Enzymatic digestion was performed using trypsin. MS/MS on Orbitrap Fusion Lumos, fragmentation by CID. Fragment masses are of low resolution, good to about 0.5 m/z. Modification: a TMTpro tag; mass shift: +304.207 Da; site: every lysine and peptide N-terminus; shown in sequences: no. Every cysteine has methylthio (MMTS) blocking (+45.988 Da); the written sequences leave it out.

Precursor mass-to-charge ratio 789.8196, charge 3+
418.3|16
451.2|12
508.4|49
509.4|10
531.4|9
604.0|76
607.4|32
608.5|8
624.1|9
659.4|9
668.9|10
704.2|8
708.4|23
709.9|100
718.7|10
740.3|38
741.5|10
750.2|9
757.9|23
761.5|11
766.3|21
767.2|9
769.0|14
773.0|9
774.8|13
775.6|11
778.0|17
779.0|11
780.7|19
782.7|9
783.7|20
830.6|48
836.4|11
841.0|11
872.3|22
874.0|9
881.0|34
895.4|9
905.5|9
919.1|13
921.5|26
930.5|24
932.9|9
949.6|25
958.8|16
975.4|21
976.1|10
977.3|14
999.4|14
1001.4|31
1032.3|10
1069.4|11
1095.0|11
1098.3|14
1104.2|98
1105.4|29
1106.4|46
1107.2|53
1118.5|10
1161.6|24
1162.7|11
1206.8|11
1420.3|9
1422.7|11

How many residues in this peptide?
14 amino acid residues.

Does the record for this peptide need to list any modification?
The answer is no.

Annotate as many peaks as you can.
ion	m/z
b1	418.3
y1	451.2
y2	508.4
y2 iso1	509.4
b2	531.4
b6^2	604.0
y3	607.4
y3 iso1	608.5
y4	708.4
b8^2	709.9
b10^2	830.6
y5	836.4
b11^2	881.0
y12^2	919.1
b12^2	930.5
y6	949.6
y13^2	975.4
y8	1161.6
y8 iso1	1162.7
b6	1206.8

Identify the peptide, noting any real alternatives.
LLKGGEPDLQTVGK
Confidence: secure, 99%

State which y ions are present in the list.
y1, y2, y3, y4, y5, y6, y8, y12 and y13.

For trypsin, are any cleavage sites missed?
1; cleavage was missed after K3.